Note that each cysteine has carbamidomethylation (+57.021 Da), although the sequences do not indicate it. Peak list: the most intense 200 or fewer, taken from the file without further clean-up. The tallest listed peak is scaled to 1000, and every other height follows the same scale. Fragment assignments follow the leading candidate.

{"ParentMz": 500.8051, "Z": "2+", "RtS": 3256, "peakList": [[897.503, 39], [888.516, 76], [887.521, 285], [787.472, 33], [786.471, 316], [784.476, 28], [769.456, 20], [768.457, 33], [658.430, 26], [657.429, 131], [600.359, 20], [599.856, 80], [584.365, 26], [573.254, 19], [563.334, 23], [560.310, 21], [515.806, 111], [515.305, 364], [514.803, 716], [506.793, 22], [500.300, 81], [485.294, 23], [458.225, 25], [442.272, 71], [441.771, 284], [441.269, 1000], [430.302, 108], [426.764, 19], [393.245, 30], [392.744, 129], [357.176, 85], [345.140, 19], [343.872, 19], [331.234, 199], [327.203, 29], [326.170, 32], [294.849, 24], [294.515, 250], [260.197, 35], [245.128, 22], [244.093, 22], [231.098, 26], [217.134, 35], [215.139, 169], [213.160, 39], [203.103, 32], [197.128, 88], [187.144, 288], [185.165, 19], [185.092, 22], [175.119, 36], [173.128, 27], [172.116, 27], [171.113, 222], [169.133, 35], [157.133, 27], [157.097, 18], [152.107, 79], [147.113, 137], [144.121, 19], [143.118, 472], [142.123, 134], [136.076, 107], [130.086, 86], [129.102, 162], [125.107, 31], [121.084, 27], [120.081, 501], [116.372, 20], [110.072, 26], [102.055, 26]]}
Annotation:
E immonium	102.055
y_1-H2O	129.102
y_1-NH3	130.086
y_1	147.113
a_2	187.144
b_2-H2O	197.128
b_2	215.139
y_2	260.197
b_3-H2O	326.170
int. NLV	327.203
y_3	331.234
int. TEN	345.140
int. ENL	357.176
y_4	430.302
b_4	458.225
y_6	657.429
y_6 isotope	658.430
y_7-H2O	768.457
y_7-H2O isotope	769.456
y_7	786.471
y_7 isotope	787.472
y_8	887.521
y_8 isotope	888.516
Match: LTENLVALK
How sure: near certain, 99%
Formula: C45H81N11O14
Monoisotopic mass: 999.5964 Da
Matched intensity: 31%
Bond coverage: 8 of 8
Observed mass: 999.596 Da

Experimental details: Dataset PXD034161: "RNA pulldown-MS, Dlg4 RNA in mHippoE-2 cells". The sample material stems from Mus musculus. The study seeks RNA-binding proteins that prefer m6A-modified RNA, using a biotinylated RNA bait from a known m6A site in the Dlg4 (PSD-95) mRNA 3'-UTR. Lysates of a mouse hippocampal cell line were pulled down with m6A-RNA, unmodified A-RNA or no RNA, and the eluates were compared by proteomics. Sample details: strain: mHippoE-2; material: hippocampal cell line lysate; extract: RNA pulldown, streptavidin-agarose, biotin elution. Proteins were subjected to digestion with trypsin. The spectra were recorded on Q Exactive HF.